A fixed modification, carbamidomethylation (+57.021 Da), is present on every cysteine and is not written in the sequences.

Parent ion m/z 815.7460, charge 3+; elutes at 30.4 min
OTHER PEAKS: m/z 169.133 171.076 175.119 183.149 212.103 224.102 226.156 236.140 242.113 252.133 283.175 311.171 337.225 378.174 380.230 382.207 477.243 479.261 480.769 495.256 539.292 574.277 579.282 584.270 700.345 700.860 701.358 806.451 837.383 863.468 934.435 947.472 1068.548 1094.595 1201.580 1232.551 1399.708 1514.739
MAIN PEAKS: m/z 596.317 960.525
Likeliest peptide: GPVGPSGPPGKDGTSGHPGPIGPP(+15.99)GPR
ID confidence: unlikely, 35%
Ions assigned: 171.076 (int. P(+15.99)G) | 175.119 (y1) | 224.102 (int. GPS-H2O) | 226.156 (a3) | 236.140 (b3-H2O) | 242.113 (int. GPS) | 252.133 (int. GPP) | 283.175 (a4) | 311.171 (b4) | 380.230 (int. PPGK) | 477.243 (b6-H2O) | 480.769 (y10²⁺) | 495.256 (b6) | 539.292 (y5) | 579.282 (y6-NH3) | 596.317 (y6) | 806.451 (y8) | 863.468 (y9) | 947.472 (y20²⁺) | 960.525 (y10) | 1399.708 (y15) | 1514.739 (y16)

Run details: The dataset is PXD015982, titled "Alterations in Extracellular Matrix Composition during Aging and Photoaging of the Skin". Biological source: Homo sapiens. The sample: material: skin, inner arm (sun-protected); extract: insoluble ECM fraction (CNBr digest). Proteolytic enzyme: trypsin. The data come from LTQ Orbitrap Velos.